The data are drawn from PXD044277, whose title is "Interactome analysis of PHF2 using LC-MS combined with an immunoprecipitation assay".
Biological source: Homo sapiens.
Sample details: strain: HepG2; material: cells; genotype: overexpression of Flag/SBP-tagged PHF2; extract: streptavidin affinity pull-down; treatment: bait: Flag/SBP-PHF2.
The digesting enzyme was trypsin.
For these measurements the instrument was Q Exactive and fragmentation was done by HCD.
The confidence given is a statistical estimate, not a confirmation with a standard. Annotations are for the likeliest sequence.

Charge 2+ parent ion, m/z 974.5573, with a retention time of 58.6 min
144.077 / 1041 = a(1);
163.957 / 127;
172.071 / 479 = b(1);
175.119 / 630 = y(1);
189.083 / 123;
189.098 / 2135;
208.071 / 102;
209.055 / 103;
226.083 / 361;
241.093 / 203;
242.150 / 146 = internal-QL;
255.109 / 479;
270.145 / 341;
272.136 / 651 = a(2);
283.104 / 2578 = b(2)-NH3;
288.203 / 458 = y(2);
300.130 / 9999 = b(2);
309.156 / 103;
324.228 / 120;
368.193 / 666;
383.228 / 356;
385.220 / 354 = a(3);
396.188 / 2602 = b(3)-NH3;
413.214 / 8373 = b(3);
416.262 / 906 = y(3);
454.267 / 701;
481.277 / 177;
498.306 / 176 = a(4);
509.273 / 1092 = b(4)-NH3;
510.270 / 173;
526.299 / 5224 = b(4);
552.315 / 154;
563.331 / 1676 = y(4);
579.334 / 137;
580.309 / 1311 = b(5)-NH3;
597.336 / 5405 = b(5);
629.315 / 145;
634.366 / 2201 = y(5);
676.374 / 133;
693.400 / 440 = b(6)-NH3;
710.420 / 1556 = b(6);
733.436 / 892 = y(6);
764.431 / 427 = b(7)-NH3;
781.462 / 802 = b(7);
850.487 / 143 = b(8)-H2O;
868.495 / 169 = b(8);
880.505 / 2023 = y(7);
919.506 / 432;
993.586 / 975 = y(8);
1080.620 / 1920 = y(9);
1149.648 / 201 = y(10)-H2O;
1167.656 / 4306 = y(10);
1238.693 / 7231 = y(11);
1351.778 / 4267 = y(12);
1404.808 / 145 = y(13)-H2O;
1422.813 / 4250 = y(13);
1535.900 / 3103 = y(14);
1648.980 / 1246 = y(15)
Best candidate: (+57.02)-NQLLAIASSLFVAFQLR
Estimated probability: 0.55
Lower-ranked matches: n/a